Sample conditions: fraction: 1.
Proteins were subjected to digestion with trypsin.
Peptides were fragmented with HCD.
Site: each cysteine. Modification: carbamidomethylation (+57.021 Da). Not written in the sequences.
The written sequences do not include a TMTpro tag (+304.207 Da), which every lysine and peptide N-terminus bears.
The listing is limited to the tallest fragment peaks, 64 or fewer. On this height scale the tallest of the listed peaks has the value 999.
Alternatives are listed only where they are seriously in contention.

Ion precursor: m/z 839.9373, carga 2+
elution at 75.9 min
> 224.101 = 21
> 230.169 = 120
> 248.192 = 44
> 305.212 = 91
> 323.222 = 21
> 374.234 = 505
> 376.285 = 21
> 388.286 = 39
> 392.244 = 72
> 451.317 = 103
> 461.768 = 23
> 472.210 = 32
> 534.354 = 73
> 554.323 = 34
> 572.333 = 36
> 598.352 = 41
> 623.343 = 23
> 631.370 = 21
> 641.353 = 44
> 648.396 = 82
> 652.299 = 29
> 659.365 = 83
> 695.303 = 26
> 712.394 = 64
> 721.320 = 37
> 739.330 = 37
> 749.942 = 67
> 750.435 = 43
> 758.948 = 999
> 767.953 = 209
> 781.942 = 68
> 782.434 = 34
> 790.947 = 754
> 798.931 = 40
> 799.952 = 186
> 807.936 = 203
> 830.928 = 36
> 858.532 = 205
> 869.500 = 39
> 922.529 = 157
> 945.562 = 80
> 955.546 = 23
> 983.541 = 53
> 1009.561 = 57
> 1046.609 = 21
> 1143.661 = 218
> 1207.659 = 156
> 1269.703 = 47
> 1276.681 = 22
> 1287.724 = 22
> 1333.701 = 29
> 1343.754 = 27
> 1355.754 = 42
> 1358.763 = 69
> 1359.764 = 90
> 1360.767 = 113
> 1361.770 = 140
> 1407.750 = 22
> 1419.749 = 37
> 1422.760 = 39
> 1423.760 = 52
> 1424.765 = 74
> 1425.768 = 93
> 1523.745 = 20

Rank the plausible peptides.
S[Phospho]PTSPLNM[Oxidation]K (prob. 0.99)

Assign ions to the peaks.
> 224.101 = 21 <?>
> 230.169 = 120 <?>
> 248.192 = 44 <?>
> 305.212 = 91 <tag ion>
> 323.222 = 21 <?>
> 374.234 = 505 <?>
> 376.285 = 21 <?>
> 388.286 = 39 <?>
> 392.244 = 72 <?>
> 451.317 = 103 <y1>
> 461.768 = 23 <y5^2>
> 472.210 = 32 <b1>
> 534.354 = 73 <y2-CH4SO>
> 554.323 = 34 <?>
> 572.333 = 36 <b3-H3PO4>
> 598.352 = 41 <y2>
> 623.343 = 23 <?>
> 631.370 = 21 <?>
> 641.353 = 44 <?>
> 648.396 = 82 <y3-CH4SO>
> 652.299 = 29 <b3-H2O>
> 659.365 = 83 <b4-H3PO4>
> 695.303 = 26 <?>
> 712.394 = 64 <y3>
> 721.320 = 37 <?>
> 739.330 = 37 <b4-H2O>
> 749.942 = 67 <?>
> 750.435 = 43 <?>
> 758.948 = 999 <?>
> 767.953 = 209 <?>
> 781.942 = 68 <?>
> 782.434 = 34 <?>
> 790.947 = 754 <parent-H3PO4^2>
> 798.931 = 40 <?>
> 799.952 = 186 <?>
> 807.936 = 203 <parent-CH4SO^2>
> 830.928 = 36 <parent-H2O^2>
> 858.532 = 205 <y5-CH4SO>
> 869.500 = 39 <b6-H3PO4>
> 922.529 = 157 <y5>
> 945.562 = 80 <y6-CH4SO>
> 955.546 = 23 <?>
> 983.541 = 53 <b7-H3PO4>
> 1009.561 = 57 <y6>
> 1046.609 = 21 <y7-CH4SO>
> 1143.661 = 218 <y8-CH4SO>
> 1207.659 = 156 <y8>
> 1269.703 = 47 <?>
> 1276.681 = 22 <?>
> 1287.724 = 22 <?>
> 1333.701 = 29 <?>
> 1343.754 = 27 <?>
> 1355.754 = 42 <?>
> 1358.763 = 69 <?>
> 1359.764 = 90 <?>
> 1360.767 = 113 <?>
> 1361.770 = 140 <?>
> 1407.750 = 22 <?>
> 1419.749 = 37 <?>
> 1422.760 = 39 <?>
> 1423.760 = 52 <?>
> 1424.765 = 74 <?>
> 1425.768 = 93 <?>
> 1523.745 = 20 <?>

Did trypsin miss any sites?
None.

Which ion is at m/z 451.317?
The ion y1 gives the peak at m/z 451.317; it corresponds to the last residue (K), charge 1+.